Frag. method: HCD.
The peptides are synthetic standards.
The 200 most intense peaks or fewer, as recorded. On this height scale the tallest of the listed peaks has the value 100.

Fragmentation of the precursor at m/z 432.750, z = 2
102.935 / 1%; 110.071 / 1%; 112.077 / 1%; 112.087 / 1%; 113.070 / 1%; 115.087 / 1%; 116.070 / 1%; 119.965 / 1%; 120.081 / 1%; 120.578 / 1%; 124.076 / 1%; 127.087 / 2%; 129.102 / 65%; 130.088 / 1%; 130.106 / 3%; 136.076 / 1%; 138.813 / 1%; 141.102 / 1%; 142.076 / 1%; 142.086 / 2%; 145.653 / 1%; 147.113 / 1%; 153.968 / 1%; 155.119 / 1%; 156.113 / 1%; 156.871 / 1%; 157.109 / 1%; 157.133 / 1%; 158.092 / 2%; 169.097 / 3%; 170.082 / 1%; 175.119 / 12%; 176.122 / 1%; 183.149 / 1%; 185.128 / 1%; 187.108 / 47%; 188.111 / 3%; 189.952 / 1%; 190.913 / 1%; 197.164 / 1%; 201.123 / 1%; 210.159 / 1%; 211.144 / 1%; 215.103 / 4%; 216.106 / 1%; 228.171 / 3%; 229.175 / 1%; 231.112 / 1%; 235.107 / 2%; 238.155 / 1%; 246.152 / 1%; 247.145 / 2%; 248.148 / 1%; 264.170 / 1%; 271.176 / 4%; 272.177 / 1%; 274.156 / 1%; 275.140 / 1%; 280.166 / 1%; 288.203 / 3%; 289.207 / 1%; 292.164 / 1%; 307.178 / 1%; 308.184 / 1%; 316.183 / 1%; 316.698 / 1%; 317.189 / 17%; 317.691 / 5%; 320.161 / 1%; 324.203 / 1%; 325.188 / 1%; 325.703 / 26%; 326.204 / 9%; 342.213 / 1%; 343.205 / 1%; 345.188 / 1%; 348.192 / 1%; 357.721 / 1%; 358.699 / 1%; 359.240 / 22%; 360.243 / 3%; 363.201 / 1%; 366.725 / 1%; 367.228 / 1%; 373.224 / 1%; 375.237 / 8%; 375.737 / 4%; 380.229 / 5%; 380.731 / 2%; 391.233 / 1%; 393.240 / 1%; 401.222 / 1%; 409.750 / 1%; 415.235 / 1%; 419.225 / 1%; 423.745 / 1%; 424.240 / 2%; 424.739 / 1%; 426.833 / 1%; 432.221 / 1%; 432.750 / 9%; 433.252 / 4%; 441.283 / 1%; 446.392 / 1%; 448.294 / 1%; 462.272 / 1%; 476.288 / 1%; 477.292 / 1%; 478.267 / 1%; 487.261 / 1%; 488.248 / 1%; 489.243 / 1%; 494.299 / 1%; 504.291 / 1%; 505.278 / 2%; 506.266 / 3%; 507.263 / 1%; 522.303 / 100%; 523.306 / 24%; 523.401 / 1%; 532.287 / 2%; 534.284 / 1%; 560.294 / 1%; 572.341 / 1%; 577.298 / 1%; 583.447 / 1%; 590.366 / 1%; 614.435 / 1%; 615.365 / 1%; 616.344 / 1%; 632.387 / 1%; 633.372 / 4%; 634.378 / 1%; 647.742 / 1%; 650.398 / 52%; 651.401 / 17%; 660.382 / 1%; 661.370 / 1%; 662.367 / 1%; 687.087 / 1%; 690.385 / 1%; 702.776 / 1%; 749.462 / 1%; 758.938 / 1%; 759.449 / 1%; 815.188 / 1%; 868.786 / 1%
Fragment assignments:
mz,ion
112.09,imm. R-NH3
136.08,imm. Y
157.11,y1-H2O
157.13,internal AL-CO
158.09,y1-NH3
175.12,y1
176.12,y1 isotope
185.13,internal AL
187.11,a2
188.11,a2 isotope
215.10,b2
216.11,b2 isotope
228.17,internal VK
229.18,internal VK isotope
235.11,internal YA
264.17,internal KY-CO
271.18,y2-NH3
272.18,y2-NH3 isotope
288.20,y2
289.21,y2 isotope
292.16,internal KY
317.19,y5-NH3(2+)
317.69,y5-NH3(2+) isotope
325.19,b3-H2O
325.70,y5(2+)
326.20,y5(2+) isotope
342.21,y3-NH3
348.19,internal YAL
359.24,y3
360.24,y3 isotope
363.20,internal KYA
366.73,y6-NH3(2+)
367.23,y6-NH3(2+) isotope
375.24,y6(2+)
375.74,y6(2+) isotope
391.23,internal VKY
423.75,precursor-H2O(2+)
424.24,precursor-NH3(2+)
424.74,precursor-NH3(2+) isotope
432.75,precursor(2+)
433.25,precursor(2+) isotope
462.27,internal VKYA
476.29,internal KYAL
477.29,internal KYAL isotope
478.27,a4
488.25,b4-H2O
504.29,y4-H2O
505.28,y4-NH3
506.27,b4
522.30,y4
523.31,y4 isotope
577.30,b5
633.37,y5-NH3
634.38,y5-NH3 isotope
650.40,y5
651.40,y5 isotope
690.39,b6
749.46,y6
Best match: DVKYALR
Probability: 99%
Molecular formula: C39H65N11O11
Intensity explained: 78%
Bonds covered: 6 of 6
Observed mass: 863.485 Da
Order not fixed by the main ion series: none